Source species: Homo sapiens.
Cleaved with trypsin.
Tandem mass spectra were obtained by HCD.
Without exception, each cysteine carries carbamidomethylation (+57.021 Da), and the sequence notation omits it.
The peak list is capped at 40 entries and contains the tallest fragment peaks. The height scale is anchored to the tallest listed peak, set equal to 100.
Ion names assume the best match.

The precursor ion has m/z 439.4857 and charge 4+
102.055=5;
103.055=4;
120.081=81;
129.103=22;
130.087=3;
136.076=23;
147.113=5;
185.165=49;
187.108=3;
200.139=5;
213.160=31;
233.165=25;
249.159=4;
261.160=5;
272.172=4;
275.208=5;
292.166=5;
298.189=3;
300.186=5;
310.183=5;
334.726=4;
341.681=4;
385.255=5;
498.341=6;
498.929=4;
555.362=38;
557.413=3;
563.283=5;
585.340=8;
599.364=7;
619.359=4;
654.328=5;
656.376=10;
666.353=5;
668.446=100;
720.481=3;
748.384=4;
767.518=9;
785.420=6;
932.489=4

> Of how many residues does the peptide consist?
14 residues.

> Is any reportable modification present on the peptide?
Modifications to report: none.

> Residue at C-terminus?
Lysine, written K.

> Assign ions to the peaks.
120.081	immonium F
233.165	a2
136.076	immonium Y
129.103	y1-H2O
656.376	y5
585.340	y4
785.420	y6
102.055	immonium E
666.353	y11 2+
147.113	y1
275.208	y2
261.160	b2
498.929	y12 3+
932.489	y7
130.087	y1-NH3

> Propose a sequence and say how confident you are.
FIYGKDVFEAFYKK, 0.99

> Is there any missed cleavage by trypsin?
n = 2; after K5 and K13.

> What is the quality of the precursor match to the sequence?
Compared with the calculated m/z (439.4843), the error amounts to +3.3 ppm.

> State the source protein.
Cullin-4B (CUL4B, Q13620), residues 596 to 609.